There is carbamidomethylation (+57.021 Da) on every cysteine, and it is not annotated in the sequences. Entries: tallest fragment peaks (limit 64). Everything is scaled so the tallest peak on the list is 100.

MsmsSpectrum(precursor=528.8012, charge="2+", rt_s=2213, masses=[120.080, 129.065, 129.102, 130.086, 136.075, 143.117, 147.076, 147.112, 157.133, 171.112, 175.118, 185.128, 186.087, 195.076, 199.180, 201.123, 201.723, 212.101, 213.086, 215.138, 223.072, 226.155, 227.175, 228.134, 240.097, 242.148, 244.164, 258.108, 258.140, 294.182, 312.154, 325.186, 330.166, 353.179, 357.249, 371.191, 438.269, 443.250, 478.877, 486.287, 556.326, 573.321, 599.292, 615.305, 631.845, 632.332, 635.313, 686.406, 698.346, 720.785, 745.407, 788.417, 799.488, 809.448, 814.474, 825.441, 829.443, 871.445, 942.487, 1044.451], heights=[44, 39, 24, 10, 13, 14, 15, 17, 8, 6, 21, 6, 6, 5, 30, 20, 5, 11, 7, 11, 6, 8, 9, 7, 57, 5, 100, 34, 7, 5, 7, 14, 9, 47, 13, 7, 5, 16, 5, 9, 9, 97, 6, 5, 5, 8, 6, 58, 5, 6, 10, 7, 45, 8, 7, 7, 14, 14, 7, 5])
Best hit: EQLISELPK, 99%
Modifications: none
Elemental formula: C47H81N11O16
Calculated monoisotopic mass: 1055.5863 Da
Error: +1.5 ppm
Bonds covered: 7 of 8
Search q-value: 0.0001
Protein match: Paired amphipathic helix protein sin-3 (sin-3, A5JYW9)
Residues: 725-733
Precursor neutral mass: 1055.588 Da
Marked peaks: y1-H2O = 129.102, y1-NH3 = 130.086, y1 = 147.112, internal-LI-CO = 199.180, internal-IS = 201.123, y2-H2O = 226.155, internal-LI = 227.175, b2-H2O = 240.097, internal-QL = 242.148, y2 = 244.164, b2 = 258.108, internal-ISE-H2O = 312.154, internal-ISE = 330.166, b3-H2O = 353.179, y3 = 357.249, b3 = 371.191, internal-LISE = 443.250, y4 = 486.287, y5 = 573.321, y6 = 686.406, y7 = 799.488

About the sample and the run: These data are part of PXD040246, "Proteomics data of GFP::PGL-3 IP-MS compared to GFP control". organism=Caenorhabditis elegans. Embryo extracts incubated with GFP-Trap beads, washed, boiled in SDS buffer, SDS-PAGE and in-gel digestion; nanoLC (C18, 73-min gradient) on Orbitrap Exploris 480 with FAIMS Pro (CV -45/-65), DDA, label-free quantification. Recorded for this sample: material: embryos; treatment: heat stress (26 °C); extract: GFP-Trap immunoprecipitation. The proteins were cleaved with trypsin. Spectra were recorded on Orbitrap Exploris 480 using HCD fragmentation.